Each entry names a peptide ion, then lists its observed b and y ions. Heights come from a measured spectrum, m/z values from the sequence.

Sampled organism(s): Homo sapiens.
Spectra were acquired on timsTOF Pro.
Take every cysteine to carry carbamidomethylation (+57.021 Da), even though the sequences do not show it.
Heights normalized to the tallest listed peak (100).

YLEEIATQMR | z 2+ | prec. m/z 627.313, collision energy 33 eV
277.1547 33 b2
306.1594 30 y2
406.1973 23 b3
434.2180 27 y3
535.2399 33 b4
535.2657 34 y4
606.3028 100 y5
648.3239 26 b5
719.3610 41 b6
719.3869 39 y6
820.4087 24 b7
848.4294 52 y7
977.4720 88 y8
1090.5562 12 y9

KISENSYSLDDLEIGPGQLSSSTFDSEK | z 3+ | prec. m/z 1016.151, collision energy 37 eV
478.2144 26 y4
626.7882 48 b11 2+
659.3359 38 b6
691.8253 61 y13 2+
720.3361 61 y14 2+
747.8516 100 b13 2+
776.8781 70 y15 2+
822.3992 61 b7
973.9707 78 b18 2+
987.4266 26 y9
1030.5128 37 b19 2+
1100.5106 35 y10
1194.5581 62 y22 2+
1365.6532 31 b12
1439.6649 19 y14
1494.6958 25 b13

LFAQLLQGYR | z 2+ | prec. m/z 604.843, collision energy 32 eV
395.2037 35 y3
460.2554 52 b4
523.2623 44 y4
636.3464 100 y5
749.4305 40 y6
877.4890 41 y7
948.5261 72 y8
1095.5946 35 y9

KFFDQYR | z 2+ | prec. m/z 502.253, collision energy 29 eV
338.1823 65 y2
466.2408 39 y3
538.2660 45 b4
581.2678 69 y4
728.3362 85 y5
875.4046 100 y6

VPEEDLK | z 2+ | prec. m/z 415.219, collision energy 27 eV
260.1969 100 y2
455.2137 34 b4
504.2664 22 y4
570.2406 55 b5
633.3090 24 y5
730.3618 12 y6

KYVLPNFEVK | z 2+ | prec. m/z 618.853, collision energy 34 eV
246.1812 78 y2
375.2238 48 y3
504.3181 47 b4
522.2922 56 y4
733.3879 51 y6
846.4720 80 y7
862.4822 100 b7
945.5404 41 y8
991.5247 91 b8
1108.6038 35 y9

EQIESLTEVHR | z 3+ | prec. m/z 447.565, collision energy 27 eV
258.1085 77 b2
312.1779 88 y2
500.2351 65 b4
540.2889 100 y4
587.2672 56 b5
641.3365 49 y5
801.3989 68 b7
841.4526 42 y7
970.4952 68 y8

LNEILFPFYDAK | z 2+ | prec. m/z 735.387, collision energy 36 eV
218.1499 67 y2
333.1768 68 y3
357.1768 33 b3
470.2609 33 b4
496.2402 58 y4
583.3450 66 b5
740.3614 83 y6
887.4298 100 y7
1000.5139 30 y8
1113.5979 30 y9
1242.6405 48 y10

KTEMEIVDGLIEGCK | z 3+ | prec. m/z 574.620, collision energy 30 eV
364.1649 52 y3
388.7022 75 y7 2+
473.7311 66 b8 2+
493.2075 46 y4
606.2916 79 y5
619.2756 100 b5
719.3756 82 y6
732.3597 61 b6
776.3971 46 y7
891.4241 50 y8
946.4550 35 b8
1003.4765 41 b9
1116.5605 54 b10

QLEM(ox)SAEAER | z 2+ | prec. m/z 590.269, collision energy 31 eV
371.1925 20 b3
375.1987 30 y3
504.2412 30 y4
575.2784 100 y5
662.3104 84 y6
809.3458 44 y7
938.3884 24 y8
1005.4194 25 b9

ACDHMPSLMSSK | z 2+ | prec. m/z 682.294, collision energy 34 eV
484.1609 92 b4
615.2014 55 b5
749.3862 77 y7
799.2862 100 b7
880.4267 38 y8
912.3702 55 b8
1017.4856 38 y9
1132.5126 42 y10